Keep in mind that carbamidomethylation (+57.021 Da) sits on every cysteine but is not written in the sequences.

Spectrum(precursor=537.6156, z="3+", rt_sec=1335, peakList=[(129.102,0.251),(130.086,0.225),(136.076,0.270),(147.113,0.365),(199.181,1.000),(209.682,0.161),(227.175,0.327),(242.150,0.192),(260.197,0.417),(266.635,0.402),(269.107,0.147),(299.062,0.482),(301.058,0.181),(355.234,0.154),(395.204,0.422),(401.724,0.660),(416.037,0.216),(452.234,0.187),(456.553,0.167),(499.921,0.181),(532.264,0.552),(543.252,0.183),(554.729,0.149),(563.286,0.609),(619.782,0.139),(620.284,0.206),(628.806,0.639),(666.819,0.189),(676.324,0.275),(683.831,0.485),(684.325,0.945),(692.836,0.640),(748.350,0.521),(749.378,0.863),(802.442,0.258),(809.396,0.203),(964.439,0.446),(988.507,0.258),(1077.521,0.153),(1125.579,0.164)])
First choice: ILQMHAN(+0.98)QREEIK, probability 0.99
Formula: C68H115N21O22S | Calculated monoisotopic mass: 1609.8246 Da | Organism: Cupriavidus necator | Precursor neutral mass: 1609.825 Da
Labelled peaks:
m/z 129.102: y1-H2O
m/z 130.086: y1-NH3
m/z 147.113: y1
m/z 199.181: a2
m/z 227.175: b2
m/z 242.150: int(LQ)
m/z 260.197: y2
m/z 269.107: int(MH)
m/z 355.234: b3
m/z 401.724: y6++
m/z 499.921: y12+++
m/z 543.252: int(QREE)
m/z 563.286: y9++
m/z 628.806: y10++
m/z 676.324: b11++
m/z 683.831: y11-H2O++
m/z 684.325: y11-NH3++
m/z 692.836: y11++
m/z 749.378: y12++
m/z 802.442: y6
m/z 809.396: b7
m/z 988.507: y8

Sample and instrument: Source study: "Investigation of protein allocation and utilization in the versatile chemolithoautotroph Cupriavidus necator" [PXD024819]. The sample was obtained from Cupriavidus necator H16. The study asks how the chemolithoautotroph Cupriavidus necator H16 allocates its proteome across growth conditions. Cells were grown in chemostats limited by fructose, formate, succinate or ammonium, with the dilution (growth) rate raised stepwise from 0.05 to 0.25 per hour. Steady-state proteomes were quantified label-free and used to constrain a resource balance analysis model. The sample: strain: H16 (DSM 428); genome: GCA_000009285.2; material: whole cells; setting: chemostat steady state; medium: minimal medium, ammonium limitation (fructose carbon source); dilution rate: 0.20 per hour. Proteolysis was carried out with trypsin. The fragmentation method was HCD, and the measurements were made on Q Exactive HF.